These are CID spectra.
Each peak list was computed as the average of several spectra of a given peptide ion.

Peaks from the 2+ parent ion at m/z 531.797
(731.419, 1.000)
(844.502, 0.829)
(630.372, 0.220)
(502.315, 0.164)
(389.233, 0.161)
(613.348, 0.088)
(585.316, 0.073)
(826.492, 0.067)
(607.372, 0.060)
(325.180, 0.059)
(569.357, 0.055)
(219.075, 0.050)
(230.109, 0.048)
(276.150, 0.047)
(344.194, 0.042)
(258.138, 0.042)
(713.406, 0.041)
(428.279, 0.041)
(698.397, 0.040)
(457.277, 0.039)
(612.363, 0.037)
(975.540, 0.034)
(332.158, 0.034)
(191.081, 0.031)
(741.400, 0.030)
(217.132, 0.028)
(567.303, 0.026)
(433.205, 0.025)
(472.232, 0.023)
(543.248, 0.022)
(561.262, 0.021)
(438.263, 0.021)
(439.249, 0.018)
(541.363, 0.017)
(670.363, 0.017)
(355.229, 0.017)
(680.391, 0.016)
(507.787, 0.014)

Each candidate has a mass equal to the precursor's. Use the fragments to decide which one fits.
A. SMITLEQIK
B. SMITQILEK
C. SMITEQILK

The answer is B.

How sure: near certain, 99%
Ions assigned: 276.150 is y2 | 389.233 is y3 | 502.315 is y4 | 630.372 is y5 | 731.419 is y6 | 844.502 is y7 | 975.540 is y8 | 219.075 is b2 | 332.158 is b3 | 433.205 is b4 | 561.262 is b5 | 258.138 is y2-H2O | 612.363 is y5-H2O | 613.348 is y5-NH3 | 713.406 is y6-H2O | 826.492 is y7-H2O | 543.248 is b5-H2O | 191.081 is a2 | 230.109 is TQ internal | 355.229 is QIL internal